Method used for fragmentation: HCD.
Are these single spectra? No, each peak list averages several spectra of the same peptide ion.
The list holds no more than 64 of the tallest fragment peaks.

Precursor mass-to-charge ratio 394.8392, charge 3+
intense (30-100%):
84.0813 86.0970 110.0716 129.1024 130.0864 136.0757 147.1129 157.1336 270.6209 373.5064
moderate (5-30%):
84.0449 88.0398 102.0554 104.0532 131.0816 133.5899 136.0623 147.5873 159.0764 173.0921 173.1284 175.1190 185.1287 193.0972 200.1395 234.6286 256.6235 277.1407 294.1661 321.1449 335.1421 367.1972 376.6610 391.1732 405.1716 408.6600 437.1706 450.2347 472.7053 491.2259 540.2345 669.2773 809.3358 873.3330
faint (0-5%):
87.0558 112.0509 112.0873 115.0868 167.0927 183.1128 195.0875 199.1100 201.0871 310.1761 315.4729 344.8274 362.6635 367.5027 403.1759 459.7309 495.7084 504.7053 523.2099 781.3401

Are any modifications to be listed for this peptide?
Yes, it carries oxidation on M6.

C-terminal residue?
Lysine (K).

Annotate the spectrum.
[(147.1129, "y1 +K"), (310.1761, "y2 +Y"), (367.1972, "y3 +G"), (294.1661, "b2 +HR"), (147.5873, "b2^2"), (540.2345, "b4 +MD"), (270.6209, "b4^2"), (669.2773, "b5 +E"), (335.1421, "b5^2"), (408.6600, "b6^2 +M[+15.9949]"), (873.3330, "b7 +G"), (437.1706, "b7^2"), (129.1024, "y1-H2O"), (130.0864, "y1-NH3"), (450.2347, "y4-CH4SO"), (277.1407, "b2-NH3"), (809.3358, "b7-CH4SO"), (373.5064, "parent-CH4SO^3"), (403.1759, "internal-RMD"), (84.0449, "imm. E-H2O"), (84.0813, "imm. K-NH3"), (88.0398, "imm. D"), (102.0554, "imm. E"), (104.0532, "imm. M"), (110.0716, "imm. H"), (112.0873, "imm. R-NH3"), (136.0757, "imm. Y")]

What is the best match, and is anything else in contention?
  HRMDEM[+15.9949]GYK	high, 99%

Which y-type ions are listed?
y1, y2 and y3.

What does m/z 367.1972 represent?
The ion y3 accounts for m/z 367.1972: the last 3 residues (GYK), charge 1+.

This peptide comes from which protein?
2-isopropylmalate synthase (leuA, P09151), residues 339 to 347.